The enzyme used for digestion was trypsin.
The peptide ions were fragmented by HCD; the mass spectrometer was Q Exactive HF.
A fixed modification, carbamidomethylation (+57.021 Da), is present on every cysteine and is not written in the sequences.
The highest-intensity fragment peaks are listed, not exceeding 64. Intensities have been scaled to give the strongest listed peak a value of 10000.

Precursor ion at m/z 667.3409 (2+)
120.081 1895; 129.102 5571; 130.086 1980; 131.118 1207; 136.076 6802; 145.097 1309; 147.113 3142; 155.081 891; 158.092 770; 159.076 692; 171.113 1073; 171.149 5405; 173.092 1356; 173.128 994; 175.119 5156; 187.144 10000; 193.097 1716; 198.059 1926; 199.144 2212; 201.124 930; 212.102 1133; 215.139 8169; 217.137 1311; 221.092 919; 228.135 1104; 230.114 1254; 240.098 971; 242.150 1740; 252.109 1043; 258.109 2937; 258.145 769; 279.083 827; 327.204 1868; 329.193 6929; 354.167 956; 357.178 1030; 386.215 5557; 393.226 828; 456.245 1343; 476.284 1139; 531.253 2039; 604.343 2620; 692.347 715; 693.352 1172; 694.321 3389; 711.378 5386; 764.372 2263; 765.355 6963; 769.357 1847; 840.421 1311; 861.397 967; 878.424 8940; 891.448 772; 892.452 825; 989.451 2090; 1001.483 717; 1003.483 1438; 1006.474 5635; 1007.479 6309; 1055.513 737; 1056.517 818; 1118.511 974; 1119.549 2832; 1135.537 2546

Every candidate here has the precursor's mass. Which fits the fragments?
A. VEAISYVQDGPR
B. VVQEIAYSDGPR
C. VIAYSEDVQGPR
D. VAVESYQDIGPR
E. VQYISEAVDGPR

B, that is, VVQEIAYSDGPR.

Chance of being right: 0.99
What each peak is:
765.355 → y7
329.193 → y3
136.076 → immonium Y
1007.479 → y9
171.149 → a2
175.119 → y1
694.321 → y6
258.109 → int. QE
1135.537 → y10
199.144 → b2
531.253 → y5
327.204 → b3
456.245 → b4
230.114 → int. QE-28
228.135 → int. VQ
357.178 → int. VQE
1118.511 → y10-17
240.098 → int. QE-18
155.081 → int. GP
158.092 → y1-17